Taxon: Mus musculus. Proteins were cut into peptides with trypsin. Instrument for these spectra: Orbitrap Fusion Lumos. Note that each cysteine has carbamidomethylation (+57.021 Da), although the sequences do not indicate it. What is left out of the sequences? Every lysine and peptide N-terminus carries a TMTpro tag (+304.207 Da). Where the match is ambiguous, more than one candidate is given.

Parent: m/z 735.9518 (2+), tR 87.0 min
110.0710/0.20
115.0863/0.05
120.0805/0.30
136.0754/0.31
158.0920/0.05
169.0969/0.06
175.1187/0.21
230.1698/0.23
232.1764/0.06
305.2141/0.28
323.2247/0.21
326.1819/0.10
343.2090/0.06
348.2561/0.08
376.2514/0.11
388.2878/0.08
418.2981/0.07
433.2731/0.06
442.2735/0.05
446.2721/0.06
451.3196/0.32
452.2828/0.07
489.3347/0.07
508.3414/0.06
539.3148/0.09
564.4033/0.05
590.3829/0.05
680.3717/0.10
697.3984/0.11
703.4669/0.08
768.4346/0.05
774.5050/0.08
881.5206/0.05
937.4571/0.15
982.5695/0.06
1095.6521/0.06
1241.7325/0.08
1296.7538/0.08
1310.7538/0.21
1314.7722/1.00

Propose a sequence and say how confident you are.
ALTLAPGLSPAR
Confidence: 0.99

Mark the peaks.
158.0920 y1-NH3+, 175.1187 y1+, 305.2141 cleaved tag, 326.1819 y3-NH3+, 343.2090 y3+, 348.2561 a1+, 376.2514 b1+, 489.3347 b2+, 590.3829 b3+, 680.3717 y7-NH3+, 697.3984 y7+, 703.4669 b4+, 768.4346 y8+, 774.5050 b5+, 881.5206 y9+, 982.5695 y10+, 1095.6521 y11+

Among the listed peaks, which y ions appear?
y1, y3, y7, y8, y9, y10 and y11.